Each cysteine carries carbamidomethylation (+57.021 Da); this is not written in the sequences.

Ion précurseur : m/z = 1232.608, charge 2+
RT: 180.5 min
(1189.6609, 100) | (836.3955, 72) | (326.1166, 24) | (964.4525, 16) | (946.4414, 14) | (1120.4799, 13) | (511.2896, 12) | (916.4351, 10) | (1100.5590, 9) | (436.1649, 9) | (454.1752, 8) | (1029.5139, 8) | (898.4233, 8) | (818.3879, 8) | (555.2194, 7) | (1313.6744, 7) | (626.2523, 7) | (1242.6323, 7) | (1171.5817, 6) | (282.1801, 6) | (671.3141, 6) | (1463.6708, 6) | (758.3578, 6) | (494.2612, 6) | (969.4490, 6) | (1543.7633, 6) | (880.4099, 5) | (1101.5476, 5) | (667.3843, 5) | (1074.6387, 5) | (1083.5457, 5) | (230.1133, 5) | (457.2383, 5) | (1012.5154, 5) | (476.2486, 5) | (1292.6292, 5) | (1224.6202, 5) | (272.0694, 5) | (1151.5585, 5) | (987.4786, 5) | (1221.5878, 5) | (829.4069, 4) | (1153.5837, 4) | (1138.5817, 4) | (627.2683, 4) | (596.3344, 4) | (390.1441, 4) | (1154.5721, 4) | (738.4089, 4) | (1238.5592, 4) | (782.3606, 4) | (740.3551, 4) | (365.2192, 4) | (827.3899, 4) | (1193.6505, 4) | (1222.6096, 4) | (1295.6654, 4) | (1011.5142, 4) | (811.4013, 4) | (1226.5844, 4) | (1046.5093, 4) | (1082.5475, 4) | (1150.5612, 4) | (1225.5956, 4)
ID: LSQQTEASALAAAASVQPLATQCF isolated at M+1
Reliability: fairly confident, 90%
Mods: only the fixed ones; Elemental formula: C105H171N29O37S; Calculated monoisotopic mass: 2462.2111 Da; Intensity explained: 60%
Peaks accounted for: 326.1166 y2 | 454.1752 y3 | 555.2194 y4 | 626.2523 y5 | 836.3955 y7 | 964.4525 y8 | 1150.5612 y10 | 1221.5878 y11 | 1292.6292 y12 | 457.2383 b4 | 758.3578 b7 | 916.4351 b9 | 1029.5139 b10 | 1100.5590 b11 | 1171.5817 b12 | 1242.6323 b13 | 1313.6744 b14 | 436.1649 y3-H2O | 818.3879 y7-H2O | 946.4414 y8-H2O | 1046.5093 y9-NH3 | 740.3551 b7-H2O | 827.3899 b8-H2O | 898.4233 b9-H2O | 1011.5142 b10-H2O | 1082.5475 b11-H2O | 1083.5457 b11-NH3 | 1153.5837 b12-H2O | 1154.5721 b12-NH3 | 1224.6202 b13-H2O | 1225.5956 b13-NH3 | 1295.6654 b14-H2O | 230.1133 int(QT) | 282.1801 int(PLA) | 390.1441 int(TQC) | 511.2896 int(PLATQ) | 671.3141 int(PLATQC) | 1012.5154 b10-H2O isotope | 1151.5585 y10 isotope

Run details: Sample organism: Homo sapiens. Ions fragmented via HCD.